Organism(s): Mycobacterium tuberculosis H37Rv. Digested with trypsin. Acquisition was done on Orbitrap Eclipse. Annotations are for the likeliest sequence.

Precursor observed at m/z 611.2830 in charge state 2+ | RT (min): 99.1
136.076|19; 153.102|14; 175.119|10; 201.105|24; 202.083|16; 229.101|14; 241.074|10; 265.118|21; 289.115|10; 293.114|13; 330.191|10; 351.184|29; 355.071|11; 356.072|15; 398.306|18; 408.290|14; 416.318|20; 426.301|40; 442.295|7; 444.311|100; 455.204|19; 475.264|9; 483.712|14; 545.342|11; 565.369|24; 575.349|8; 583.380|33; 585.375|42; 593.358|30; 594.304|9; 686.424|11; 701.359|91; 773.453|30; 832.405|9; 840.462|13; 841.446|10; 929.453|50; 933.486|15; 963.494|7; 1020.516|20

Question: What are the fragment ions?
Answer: Y immonium = 136.08 | y1 = 175.12 | a2 = 265.12 | b2 = 293.11 | y7++ = 351.18 | y5 = 475.26 | y7 = 701.36 | y8 = 832.41 | y9 = 929.45

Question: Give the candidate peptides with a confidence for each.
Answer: YEPMPESAAAR (high)
Another precursor seems to contribute: SNSC(+57.02)STPITVR [z=2] - b2 = 202.08 | b3 = 289.12 | y5 = 585.38 | y6 = 686.42 | y7 = 773.45 | y8 = 933.49 | y9 = 1020.52